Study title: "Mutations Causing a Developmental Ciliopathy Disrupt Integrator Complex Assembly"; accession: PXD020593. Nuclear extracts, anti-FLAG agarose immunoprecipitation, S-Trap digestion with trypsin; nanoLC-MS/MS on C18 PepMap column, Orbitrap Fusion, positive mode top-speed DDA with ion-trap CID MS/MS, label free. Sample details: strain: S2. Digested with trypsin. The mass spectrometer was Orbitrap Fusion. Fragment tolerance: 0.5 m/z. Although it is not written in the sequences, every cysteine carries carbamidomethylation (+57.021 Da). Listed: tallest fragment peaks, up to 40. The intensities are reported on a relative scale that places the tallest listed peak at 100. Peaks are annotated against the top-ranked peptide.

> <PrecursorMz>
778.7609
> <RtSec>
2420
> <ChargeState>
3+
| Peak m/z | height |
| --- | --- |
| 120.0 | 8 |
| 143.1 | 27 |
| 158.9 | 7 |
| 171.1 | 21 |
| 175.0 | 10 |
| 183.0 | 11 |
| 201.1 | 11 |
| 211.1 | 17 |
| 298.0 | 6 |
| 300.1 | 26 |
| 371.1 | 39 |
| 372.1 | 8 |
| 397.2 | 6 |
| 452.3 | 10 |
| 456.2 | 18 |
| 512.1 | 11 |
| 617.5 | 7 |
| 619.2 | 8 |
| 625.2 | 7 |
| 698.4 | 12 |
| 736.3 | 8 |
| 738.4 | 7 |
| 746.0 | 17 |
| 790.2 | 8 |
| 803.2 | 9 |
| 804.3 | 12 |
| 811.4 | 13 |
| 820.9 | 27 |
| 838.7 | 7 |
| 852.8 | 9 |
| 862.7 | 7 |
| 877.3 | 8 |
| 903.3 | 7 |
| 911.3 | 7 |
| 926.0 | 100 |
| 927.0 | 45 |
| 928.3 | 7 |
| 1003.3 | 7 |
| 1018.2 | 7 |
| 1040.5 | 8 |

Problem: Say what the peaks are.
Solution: {"y(6)": 790.2, "y(8)": 1040.5, "y(13)(2+)": 820.9, "y(14)(2+)": 877.3, "y(15)(2+)": 926.0, "y(17)(2+)": 1018.2, "b(2)": 171.1, "b(3)": 300.1, "b(4)": 371.1, "b(16)(2+)": 911.3, "a(2)": 143.1, "a(5)": 456.2, "immonium W": 158.9, "b(4) M+1": 372.1}

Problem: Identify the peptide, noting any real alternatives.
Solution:
1) GLEAIPLSVDLWIHYLMHVK (99%)

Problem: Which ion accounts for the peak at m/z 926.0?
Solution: m/z 926.0 is due to y(15)(2+), that is, the last 15 residues (PLSVDLWIHYLMHVK), charge 2+.

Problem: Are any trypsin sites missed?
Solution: There are none.

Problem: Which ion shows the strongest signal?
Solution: You are looking at y(15)(2+) at m/z 926.0, which corresponds to the last 15 residues (PLSVDLWIHYLMHVK), charge 2+.

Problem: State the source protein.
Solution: Pre-mRNA-processing factor 39 (Prp39, Q7KRW8, Drosophila melanogaster), residues 439 to 458.